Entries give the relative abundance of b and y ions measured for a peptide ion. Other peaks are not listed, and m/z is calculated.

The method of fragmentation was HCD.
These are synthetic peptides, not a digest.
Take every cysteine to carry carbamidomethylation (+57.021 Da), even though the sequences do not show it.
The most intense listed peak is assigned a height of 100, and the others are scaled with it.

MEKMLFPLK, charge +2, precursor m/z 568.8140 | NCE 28
147.113 60 y1
260.197 15 y2
261.090 47 b2
357.250 95 y3
389.185 15 b3
438.772 95 y7^2+
439.219 8 b7^2+
503.294 28 y8^2+
504.318 49 y4
520.226 26 b4
617.402 43 y5
633.310 19 b5
748.443 100 y6
780.378 43 b6
876.538 99 y7
990.515 26 b8
1005.580 44 y8

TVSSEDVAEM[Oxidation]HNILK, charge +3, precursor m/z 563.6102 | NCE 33
147.113 42 y1
201.123 83 b2
260.197 29 y2
288.155 8 b3
373.281 8 y3
486.253 12 y8^2+
487.324 17 y4
535.787 17 y9^2+
593.300 12 y10^2+
624.383 21 y5
657.822 17 y11^2+
701.338 21 y12^2+
744.854 100 y13^2+
771.418 17 y6
900.461 25 y7
971.498 54 y8
1070.566 8 y9
1185.593 8 y10

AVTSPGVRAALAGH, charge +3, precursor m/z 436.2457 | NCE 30
156.077 63 y1
171.113 33 b2
213.098 29 y2
270.150 2 y6^2+
272.160 4 b3
284.135 12 y3
359.193 1 b4
397.219 4 y4
397.735 2 y8^2+
420.240 1 b9^2+
426.246 6 y9^2+
474.772 100 y10^2+
513.267 1 b6
518.288 37 y11^2+
539.294 3 y6
568.812 89 y12^2+
618.346 5 y13^2+
695.395 3 y7
794.463 5 y8
851.485 3 y9
948.537 17 y10

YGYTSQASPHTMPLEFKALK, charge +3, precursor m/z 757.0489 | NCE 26
147.113 4 y1
221.092 36 b2
260.197 4 y2
331.234 8 y3
384.155 27 b3
459.329 3 y4
473.292 8 y8^2+
485.203 15 b4
546.741 1 b10^2+
572.235 4 b5
597.265 5 b11^2+
606.397 5 y5
657.866 9 y11^2+
662.785 3 b12^2+
700.294 5 b6
706.392 24 y12^2+
749.908 27 y13^2+
771.331 4 b7
785.427 29 y14^2+
849.456 19 y15^2+
858.363 1 b8
892.972 86 y16^2+
943.496 100 y17^2+
945.577 32 y8
1005.475 1 b18^2+
1025.027 36 y18^2+
1053.538 53 y19^2+
1062.017 1 b19^2+
1076.617 9 y9
1177.665 8 y10
1314.724 3 y11
1411.777 10 y12